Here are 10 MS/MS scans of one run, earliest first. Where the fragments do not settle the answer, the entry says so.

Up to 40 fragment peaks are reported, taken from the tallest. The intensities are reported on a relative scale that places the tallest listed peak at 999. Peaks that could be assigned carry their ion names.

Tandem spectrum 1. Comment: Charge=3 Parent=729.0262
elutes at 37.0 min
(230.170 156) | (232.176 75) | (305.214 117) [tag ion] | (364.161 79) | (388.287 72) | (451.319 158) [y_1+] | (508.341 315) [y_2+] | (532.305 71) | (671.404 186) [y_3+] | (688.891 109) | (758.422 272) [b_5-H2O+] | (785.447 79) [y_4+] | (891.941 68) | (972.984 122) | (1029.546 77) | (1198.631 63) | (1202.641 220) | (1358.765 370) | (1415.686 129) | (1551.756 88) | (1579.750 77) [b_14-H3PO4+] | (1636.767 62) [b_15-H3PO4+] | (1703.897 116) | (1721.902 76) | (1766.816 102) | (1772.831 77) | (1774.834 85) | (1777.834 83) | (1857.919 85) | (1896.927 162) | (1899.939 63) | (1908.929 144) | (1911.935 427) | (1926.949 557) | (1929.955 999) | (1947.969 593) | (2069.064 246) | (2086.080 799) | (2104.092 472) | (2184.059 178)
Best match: (+304.21)-GNRGSGGGQGS(+79.97)TNYGK(+304.21), probability 0.45; (+304.21)-GNRGSGGGQGST(+79.97)NYGK(+304.21), probability 0.35; (+304.21)-GNRGS(+79.97)GGGQGSTNYGK(+304.21), probability 0.10
Same sequence; the site is what is uncertain.

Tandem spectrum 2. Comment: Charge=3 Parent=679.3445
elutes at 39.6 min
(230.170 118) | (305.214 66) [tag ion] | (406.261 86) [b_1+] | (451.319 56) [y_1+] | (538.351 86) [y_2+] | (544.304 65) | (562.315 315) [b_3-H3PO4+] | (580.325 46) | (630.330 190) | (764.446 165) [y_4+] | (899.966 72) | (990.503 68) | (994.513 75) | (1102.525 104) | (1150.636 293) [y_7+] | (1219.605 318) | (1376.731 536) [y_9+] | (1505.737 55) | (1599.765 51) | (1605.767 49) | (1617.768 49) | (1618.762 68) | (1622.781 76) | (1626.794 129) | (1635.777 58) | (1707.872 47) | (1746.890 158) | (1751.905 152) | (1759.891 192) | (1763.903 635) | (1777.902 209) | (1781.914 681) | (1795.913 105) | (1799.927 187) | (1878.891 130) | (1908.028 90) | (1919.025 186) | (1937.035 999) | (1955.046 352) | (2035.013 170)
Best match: (+304.21)-TSS(+79.97)PETREPESK(+304.21), probability 0.70; (+304.21)-TSSPET(+79.97)REPESK(+304.21), probability 0.15; (+304.21)-TS(+79.97)SPETREPESK(+304.21), probability 0.10
Same sequence; the site is what is uncertain.

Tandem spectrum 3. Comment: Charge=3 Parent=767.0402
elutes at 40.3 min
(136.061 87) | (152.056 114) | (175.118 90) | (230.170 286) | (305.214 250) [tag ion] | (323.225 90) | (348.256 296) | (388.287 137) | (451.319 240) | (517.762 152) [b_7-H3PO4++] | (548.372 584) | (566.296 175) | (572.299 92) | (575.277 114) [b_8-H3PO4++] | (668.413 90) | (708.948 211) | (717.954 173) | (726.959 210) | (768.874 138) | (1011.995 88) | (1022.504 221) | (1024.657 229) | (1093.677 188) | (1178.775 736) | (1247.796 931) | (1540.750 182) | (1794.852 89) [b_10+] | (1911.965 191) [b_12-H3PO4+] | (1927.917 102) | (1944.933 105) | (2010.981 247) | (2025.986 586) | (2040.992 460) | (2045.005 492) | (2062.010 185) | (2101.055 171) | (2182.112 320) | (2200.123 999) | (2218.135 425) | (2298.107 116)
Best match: (+304.21)-S(+79.97)ENSRSSDK(+304.21)DSQATV, probability 0.50; (+304.21)-SENSRSS(+79.97)DK(+304.21)DSQATV, probability 0.15; (+304.21)-SENSRS(+79.97)SDK(+304.21)DSQATV, probability 0.10; (+304.21)-SENS(+79.97)RSSDK(+304.21)DSQATV, probability 0.10
Same sequence; the site is what is uncertain.

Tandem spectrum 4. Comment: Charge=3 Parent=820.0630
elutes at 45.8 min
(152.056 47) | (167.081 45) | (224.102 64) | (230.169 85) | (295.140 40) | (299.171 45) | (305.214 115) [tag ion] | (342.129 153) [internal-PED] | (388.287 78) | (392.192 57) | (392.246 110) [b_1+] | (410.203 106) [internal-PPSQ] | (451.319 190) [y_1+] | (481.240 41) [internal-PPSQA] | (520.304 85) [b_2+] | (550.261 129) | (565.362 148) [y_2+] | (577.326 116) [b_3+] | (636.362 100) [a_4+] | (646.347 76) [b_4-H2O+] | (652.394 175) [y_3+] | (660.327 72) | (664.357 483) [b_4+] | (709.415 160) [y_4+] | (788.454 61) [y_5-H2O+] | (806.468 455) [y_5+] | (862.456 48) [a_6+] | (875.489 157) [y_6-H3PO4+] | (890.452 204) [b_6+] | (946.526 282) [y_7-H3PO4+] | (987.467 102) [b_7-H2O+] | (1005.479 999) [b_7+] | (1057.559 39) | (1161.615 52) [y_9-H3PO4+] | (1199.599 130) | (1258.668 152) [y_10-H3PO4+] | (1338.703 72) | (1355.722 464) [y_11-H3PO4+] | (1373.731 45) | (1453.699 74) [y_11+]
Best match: (+304.21)-SQGSPEDPPSQAS(+79.97)PGSNK(+304.21), probability 0.99
Modifications: a TMTpro tag on the N-terminus, phosphorylation on S13 and a TMTpro tag on K18
Share of listed intensity explained: 84%
Backbone bonds with an ion: 11 of 17

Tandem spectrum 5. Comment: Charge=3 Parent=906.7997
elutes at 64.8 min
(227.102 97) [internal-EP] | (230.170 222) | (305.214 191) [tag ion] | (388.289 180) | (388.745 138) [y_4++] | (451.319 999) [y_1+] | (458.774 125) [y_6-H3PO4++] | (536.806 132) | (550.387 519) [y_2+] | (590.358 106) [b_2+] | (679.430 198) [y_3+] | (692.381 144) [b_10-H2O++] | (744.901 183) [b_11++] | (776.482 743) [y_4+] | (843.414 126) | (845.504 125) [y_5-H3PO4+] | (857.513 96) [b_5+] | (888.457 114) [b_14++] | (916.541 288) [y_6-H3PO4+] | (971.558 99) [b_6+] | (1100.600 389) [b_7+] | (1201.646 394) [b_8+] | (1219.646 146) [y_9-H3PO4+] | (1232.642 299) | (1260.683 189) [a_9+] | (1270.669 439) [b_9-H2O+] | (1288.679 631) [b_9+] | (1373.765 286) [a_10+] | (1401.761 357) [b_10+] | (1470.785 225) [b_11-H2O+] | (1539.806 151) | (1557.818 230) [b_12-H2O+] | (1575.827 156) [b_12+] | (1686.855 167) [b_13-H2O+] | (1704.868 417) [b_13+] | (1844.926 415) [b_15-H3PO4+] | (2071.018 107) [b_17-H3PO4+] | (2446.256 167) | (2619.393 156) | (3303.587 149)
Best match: (+304.21)-REPAVNETSLSSEAS(+79.97)PEVK(+304.21), probability 0.99
Modifications: a TMTpro tag on the N-terminus, phosphorylation on S15 and a TMTpro tag on K19
Share of listed intensity explained: 85%
Backbone bonds with an ion: 15 of 18

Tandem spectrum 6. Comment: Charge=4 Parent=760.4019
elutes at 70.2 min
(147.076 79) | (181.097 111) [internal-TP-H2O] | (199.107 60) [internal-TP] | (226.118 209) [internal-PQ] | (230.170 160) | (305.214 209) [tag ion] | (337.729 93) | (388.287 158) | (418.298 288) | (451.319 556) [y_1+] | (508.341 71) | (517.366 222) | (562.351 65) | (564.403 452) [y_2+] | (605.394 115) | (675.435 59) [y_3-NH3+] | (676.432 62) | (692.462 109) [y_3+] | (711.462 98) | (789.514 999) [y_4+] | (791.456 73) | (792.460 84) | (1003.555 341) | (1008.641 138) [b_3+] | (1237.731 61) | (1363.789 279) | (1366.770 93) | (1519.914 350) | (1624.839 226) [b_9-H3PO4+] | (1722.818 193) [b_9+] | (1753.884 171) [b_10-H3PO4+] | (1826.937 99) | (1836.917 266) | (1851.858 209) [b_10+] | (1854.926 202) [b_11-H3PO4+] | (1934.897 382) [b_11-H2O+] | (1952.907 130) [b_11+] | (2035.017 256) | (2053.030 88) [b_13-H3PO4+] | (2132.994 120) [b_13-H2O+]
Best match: (+304.21)-K(+304.21)RDSES(+79.97)ESDETPTVPQLK(+304.21), probability 0.40; (+304.21)-K(+304.21)RDSESES(+79.97)DETPTVPQLK(+304.21), probability 0.35; (+304.21)-K(+304.21)RDS(+79.97)ESESDETPTVPQLK(+304.21), probability 0.20
Same sequence; the site is what is uncertain.

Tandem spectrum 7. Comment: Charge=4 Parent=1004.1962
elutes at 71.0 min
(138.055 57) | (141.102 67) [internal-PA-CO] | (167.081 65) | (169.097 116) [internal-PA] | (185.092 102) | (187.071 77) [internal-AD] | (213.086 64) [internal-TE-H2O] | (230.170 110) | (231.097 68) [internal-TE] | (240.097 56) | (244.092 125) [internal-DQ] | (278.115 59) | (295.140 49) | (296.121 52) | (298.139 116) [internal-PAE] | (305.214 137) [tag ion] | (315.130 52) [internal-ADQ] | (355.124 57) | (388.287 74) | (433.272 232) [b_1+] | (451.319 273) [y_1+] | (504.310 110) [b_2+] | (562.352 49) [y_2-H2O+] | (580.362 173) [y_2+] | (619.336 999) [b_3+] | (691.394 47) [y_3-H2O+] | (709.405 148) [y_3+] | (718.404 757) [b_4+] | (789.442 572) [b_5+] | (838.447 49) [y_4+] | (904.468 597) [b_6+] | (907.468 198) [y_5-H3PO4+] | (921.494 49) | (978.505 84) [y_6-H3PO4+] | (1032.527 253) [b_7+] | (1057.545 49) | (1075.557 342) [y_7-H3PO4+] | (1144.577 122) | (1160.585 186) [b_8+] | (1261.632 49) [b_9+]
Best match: (+304.21)-QADVADQQTTELPAENGETENQS(+79.97)PAS(+79.97)EEEK(+304.21), probability 0.70; (+304.21)-QADVADQQTT(+79.97)ELPAENGETENQSPAS(+79.97)EEEK(+304.21), probability 0.20; (+304.21)-QADVADQQTTELPAENGET(+79.97)ENQSPAS(+79.97)EEEK(+304.21), probability 0.10
Same sequence; the site is what is uncertain.

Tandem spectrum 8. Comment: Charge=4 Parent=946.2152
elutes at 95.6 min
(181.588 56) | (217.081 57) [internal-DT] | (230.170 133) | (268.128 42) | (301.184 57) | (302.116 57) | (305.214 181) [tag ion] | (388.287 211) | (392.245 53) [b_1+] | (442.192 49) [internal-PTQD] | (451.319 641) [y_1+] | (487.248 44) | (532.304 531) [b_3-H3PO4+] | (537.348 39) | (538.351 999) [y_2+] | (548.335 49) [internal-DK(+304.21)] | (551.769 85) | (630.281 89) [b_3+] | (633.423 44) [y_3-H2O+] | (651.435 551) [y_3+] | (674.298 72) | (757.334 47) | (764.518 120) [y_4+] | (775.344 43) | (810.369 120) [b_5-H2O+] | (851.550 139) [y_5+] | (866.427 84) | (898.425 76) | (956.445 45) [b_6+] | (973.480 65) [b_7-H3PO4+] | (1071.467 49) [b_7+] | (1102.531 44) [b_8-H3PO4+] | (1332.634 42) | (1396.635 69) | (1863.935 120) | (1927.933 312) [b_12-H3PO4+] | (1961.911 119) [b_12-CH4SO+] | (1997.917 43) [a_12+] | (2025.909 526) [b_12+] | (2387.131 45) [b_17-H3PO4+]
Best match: (+304.21)-SGT(+79.97)PTQDEMM(+15.99)DK(+304.21)PTSSSVDTMSLLSK(+304.21), probability 0.50; (+304.21)-SGT(+79.97)PTQDEM(+15.99)MDK(+304.21)PTSSSVDTMSLLSK(+304.21), probability 0.40
Same sequence; the site is what is uncertain.

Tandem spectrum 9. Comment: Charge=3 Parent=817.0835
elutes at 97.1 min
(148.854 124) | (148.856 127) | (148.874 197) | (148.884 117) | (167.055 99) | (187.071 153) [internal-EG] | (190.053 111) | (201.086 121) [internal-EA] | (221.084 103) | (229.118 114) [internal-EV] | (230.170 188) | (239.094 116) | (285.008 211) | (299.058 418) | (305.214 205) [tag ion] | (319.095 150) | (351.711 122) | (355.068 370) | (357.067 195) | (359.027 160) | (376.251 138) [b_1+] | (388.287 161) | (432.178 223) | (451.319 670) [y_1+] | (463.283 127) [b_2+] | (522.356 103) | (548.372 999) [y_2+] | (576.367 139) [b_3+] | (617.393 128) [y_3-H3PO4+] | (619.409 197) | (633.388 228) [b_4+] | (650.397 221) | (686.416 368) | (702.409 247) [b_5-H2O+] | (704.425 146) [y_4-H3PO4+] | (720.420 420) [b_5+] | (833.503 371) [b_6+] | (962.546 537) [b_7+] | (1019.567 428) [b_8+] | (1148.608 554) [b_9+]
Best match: (+304.21)-ASLGSLEGEVEAEASS(+79.97)PK(+304.21), probability 0.95
Modifications: a TMTpro tag on the N-terminus, phosphorylation on S16 and a TMTpro tag on K18
Share of listed intensity explained: 58%
Backbone bonds with an ion: 11 of 17

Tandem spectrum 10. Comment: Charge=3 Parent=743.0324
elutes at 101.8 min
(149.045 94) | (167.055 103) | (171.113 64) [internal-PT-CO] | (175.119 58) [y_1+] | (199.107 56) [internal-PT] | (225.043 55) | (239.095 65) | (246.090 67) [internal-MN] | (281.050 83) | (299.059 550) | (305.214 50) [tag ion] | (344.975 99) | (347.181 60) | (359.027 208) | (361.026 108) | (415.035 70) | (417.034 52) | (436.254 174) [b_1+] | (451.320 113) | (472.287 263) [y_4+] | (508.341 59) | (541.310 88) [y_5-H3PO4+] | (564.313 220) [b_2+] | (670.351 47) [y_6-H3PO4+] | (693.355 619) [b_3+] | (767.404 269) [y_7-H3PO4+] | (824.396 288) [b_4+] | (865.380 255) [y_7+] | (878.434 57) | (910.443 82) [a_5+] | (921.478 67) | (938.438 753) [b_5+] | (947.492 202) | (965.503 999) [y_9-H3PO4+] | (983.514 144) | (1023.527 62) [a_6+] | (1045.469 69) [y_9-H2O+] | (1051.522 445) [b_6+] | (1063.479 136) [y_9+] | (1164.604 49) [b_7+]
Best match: (+304.21)-MQEMNLLPTPES(+79.97)PVTR, probability 0.99
Modifications: a TMTpro tag on the N-terminus and phosphorylation on S12
Share of listed intensity explained: 70%
Backbone bonds with an ion: 10 of 15

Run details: Sample organism: Mus musculus. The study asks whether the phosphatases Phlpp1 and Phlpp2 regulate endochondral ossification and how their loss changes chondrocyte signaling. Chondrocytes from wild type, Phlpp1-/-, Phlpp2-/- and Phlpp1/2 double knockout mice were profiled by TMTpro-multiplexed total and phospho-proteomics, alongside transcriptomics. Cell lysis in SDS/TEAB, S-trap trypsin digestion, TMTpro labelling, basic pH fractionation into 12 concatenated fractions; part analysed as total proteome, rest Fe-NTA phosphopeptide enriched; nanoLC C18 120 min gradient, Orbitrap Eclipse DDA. Protein digestion was performed with trypsin.